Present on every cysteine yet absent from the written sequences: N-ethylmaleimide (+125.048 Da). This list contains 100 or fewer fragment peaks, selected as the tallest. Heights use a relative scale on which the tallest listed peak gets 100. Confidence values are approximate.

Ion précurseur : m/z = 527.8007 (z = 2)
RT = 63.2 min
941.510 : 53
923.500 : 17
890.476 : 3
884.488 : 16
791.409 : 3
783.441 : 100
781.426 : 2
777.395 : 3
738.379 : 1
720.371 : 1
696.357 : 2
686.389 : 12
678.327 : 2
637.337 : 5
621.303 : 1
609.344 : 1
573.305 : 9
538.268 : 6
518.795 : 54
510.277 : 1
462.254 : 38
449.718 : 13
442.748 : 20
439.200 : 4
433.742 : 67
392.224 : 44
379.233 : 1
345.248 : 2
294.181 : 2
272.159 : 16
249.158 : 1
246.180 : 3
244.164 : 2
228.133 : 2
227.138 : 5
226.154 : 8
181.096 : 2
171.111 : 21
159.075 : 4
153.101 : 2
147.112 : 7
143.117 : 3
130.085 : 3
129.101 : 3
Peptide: IGTPLCVVK
How sure: secure
Not ruled out: -
Share of listed intensity explained: 91%
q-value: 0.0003
Peak identities: y1+ at 147.112, y2+ at 246.180, y3+ at 345.248, y4+ at 573.305, y5+ at 686.389, y6+ at 783.441, y6++ at 392.224, y7+ at 884.488, y7++ at 442.748, y8+ at 941.510, b2+ at 171.111, b3+ at 272.159, y1-H2O+ at 129.101, y1-NH3+ at 130.085, y7-H2O++ at 433.742, y8-H2O+ at 923.500, y8-H2O++ at 462.254, b2-H2O+ at 153.101, b7-H2O+ at 791.409, b8-H2O+ at 890.476, a2+ at 143.117, a3+ at 244.164, p-H2O++ at 518.795, int GT at 159.075, int PLC at 439.200, int PLCV at 538.268, int PLCVV at 637.337

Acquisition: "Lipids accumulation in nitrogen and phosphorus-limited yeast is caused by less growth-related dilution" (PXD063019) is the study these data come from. Species listed for the study: Yarrowia lipolytica and Rhodotorula toruloides. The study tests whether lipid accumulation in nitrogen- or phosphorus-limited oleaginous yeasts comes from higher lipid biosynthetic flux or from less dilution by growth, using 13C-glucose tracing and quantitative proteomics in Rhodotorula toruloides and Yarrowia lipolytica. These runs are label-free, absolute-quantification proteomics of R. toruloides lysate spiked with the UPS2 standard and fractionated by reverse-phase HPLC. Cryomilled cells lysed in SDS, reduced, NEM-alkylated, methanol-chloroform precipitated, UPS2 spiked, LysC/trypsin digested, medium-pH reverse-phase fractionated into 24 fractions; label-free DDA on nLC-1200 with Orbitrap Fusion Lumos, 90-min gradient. Recorded for this sample: strain: IFO0880; material: cells; method: label-free data-dependent acquisition, Orbitrap Fusion Lumos. For digestion, trypsin was used. Note that fragmentation was by HCD.